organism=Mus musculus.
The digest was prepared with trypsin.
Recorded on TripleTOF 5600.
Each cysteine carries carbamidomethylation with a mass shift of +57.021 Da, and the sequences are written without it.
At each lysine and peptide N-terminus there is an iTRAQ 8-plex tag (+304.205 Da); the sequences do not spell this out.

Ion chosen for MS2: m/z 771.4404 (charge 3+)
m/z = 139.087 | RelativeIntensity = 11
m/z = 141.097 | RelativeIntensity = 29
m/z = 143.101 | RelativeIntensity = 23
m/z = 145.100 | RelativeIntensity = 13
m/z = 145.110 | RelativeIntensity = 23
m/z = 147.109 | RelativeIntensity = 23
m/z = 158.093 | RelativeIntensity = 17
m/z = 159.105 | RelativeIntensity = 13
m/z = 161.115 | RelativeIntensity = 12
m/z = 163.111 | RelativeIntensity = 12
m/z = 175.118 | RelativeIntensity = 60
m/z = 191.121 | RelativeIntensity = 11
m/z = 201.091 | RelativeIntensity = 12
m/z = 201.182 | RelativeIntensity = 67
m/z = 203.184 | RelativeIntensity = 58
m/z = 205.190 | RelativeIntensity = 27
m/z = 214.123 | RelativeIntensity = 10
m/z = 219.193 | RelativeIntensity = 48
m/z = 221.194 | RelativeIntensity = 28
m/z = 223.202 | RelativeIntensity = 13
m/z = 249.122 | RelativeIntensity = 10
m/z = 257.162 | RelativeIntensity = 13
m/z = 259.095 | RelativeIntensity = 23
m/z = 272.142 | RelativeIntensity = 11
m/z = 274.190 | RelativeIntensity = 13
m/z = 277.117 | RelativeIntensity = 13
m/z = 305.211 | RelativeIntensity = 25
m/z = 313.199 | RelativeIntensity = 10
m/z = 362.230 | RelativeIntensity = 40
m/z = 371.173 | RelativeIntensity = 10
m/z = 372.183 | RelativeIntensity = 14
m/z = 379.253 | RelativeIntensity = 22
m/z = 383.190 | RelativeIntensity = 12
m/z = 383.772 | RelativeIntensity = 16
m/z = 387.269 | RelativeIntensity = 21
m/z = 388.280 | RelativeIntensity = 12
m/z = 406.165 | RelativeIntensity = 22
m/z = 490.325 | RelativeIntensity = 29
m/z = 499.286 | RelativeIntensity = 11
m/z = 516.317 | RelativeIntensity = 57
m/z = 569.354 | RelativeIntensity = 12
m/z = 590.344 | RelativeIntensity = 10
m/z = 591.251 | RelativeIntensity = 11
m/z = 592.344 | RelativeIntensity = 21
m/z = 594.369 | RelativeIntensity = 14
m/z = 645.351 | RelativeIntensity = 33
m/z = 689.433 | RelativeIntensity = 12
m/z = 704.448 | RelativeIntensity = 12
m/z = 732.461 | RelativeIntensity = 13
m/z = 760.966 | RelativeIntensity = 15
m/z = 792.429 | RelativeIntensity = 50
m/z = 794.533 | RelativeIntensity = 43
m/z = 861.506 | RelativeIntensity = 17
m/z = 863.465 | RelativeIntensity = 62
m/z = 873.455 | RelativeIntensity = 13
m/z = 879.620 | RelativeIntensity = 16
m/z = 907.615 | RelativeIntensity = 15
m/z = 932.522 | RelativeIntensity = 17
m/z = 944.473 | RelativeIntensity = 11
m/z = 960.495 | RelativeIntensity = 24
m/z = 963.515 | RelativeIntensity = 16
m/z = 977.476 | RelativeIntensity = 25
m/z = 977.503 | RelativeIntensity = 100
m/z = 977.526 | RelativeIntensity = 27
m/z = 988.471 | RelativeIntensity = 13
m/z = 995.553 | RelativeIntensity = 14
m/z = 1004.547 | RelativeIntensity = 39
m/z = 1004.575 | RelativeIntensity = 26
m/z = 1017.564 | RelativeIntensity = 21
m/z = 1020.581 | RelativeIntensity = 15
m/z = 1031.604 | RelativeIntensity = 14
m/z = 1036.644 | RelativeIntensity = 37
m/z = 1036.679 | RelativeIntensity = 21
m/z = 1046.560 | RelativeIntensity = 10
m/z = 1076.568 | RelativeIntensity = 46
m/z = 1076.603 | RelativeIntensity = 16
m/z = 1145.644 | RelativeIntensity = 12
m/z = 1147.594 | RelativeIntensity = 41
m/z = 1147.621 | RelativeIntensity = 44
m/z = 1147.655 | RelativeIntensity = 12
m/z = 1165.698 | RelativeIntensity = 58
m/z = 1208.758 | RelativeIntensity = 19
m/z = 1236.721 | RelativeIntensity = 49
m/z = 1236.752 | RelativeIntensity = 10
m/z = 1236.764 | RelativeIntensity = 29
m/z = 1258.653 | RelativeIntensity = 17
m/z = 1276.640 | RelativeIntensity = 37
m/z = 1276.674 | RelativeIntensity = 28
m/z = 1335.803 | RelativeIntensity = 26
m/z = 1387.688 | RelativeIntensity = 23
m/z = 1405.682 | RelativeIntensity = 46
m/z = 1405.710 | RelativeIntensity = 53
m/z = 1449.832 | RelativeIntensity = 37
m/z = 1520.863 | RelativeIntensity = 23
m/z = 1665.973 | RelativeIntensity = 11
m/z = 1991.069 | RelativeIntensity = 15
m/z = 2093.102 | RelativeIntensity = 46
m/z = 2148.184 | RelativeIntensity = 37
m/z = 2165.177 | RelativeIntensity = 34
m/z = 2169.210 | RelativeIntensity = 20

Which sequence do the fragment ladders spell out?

Precursor (3+) at m/z 771.4404: neutral mass 2311.299 Da.

With water plus a proton (19.018) as the starting point, the y ladder from the C-terminus reads:
y1 175.118: +156.100 = R
y2 274.190: +99.072 = V
y3 387.269: +113.079 = L/I
y4 516.317: +129.048 = E
y5 645.351: +129.034 = E
y6 792.429: +147.078 = F
y7 863.465: +71.036 = A
y8 977.503: +114.038 = N
y9 1076.568: +99.065 = V
y10 1147.621: +71.053 = A
Taking the last y ion from MH+ leaves 1164.69 = an unassigned stretch

Stepping through the b ions from the N-terminus, beginning from a proton (1.007):
b1 362.230: +361.223 = G with the terminal +304.21
b2 794.533: +432.303 = K(+304.21)
b3 907.615: +113.082 = L/I
b4 1036.644: +129.029 = E
b5 1165.698: +129.054 = E
b6 1236.752: +71.054 = A
b7 1335.803: +99.051 = V
b8 1449.832: +114.029 = N
b9 1520.863: +71.031 = A

Spectrum assigned to GKIEEAVNAFEELVR (calc. 2311.300 Da). These steps cannot tell L from I.

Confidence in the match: 99%
Ions assigned:
- 158.093: y1-17
- 175.118: y1
- 249.122: internal FE-28
- 257.162: y2-17
- 274.190: y2
- 277.117: internal FE
- 305.211: intact tag
- 362.230: b1
- 387.269: y3
- 499.286: y4-17
- 516.317: y4
- 645.351: y5
- 792.429: y6
- 794.533: b2
- 863.465: y7
- 879.620: a3
- 907.615: b3
- 960.495: y8-17
- 963.515: b12^2
- 977.503: y8
- 1036.644: b4
- 1076.568: y9
- 1147.621: y10
- 1165.698: b5
- 1236.752: b6
- 1258.653: y11-18
- 1276.640: y11
- 1335.803: b7
- 1387.688: y12-18
- 1405.682: y12
- 1449.832: b8
- 1520.863: b9